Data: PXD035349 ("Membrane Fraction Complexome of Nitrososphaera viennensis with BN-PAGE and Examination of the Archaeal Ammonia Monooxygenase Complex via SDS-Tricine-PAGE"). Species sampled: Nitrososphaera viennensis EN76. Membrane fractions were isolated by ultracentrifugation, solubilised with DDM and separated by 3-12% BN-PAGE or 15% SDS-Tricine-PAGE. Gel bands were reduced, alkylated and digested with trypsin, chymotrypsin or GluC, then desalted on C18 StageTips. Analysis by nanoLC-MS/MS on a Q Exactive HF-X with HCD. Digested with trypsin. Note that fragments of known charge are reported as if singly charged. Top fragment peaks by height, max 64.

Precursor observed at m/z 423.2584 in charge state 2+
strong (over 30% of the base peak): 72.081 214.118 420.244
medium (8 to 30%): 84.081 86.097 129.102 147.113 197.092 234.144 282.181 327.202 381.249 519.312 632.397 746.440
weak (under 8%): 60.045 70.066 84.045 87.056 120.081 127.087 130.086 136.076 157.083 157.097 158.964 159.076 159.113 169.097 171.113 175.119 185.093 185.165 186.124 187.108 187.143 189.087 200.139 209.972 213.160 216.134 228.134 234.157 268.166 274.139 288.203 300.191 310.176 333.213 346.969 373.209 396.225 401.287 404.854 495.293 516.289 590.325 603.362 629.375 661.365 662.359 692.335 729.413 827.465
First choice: VNLVSVSK
Match probability: 99%
PTMs: none | Calculated mass: 844.5018 Da | Error: +0.5 ppm | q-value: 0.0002 | Source protein: Putative amino acid transporter (NVIE_026360, A0A060HP80) | Location: 672-679 | Neutral mass: 844.502 Da
Assigned peaks: 60.045: imm(S), 72.081: imm(V), 84.081: imm(K-NH3), 86.097: imm(L/I), 87.056: imm(N), 129.102: y1-H2O, 130.086: y1-NH3, 147.113: y1, 159.113: VS-CO internal, 169.097: VS-H2O internal, 185.165: LV-CO internal, 186.124: a2, 187.108: VS internal, 197.092: b2-NH3, 200.139: NL-CO internal, 213.160: LV internal, 214.118: b2, 216.134: y2-H2O, 228.134: NL internal, 234.144: y2, 274.139: SVS internal, 282.181: LVS-H2O internal, 300.191: LVS internal, 310.176: b3-NH3, 327.202: b3, 333.213: y3, 373.209: VSVS internal, 420.244: y4, 495.293: b5-H2O, 519.312: y5, 632.397: y6, 729.413: y7-NH3, 746.440: y7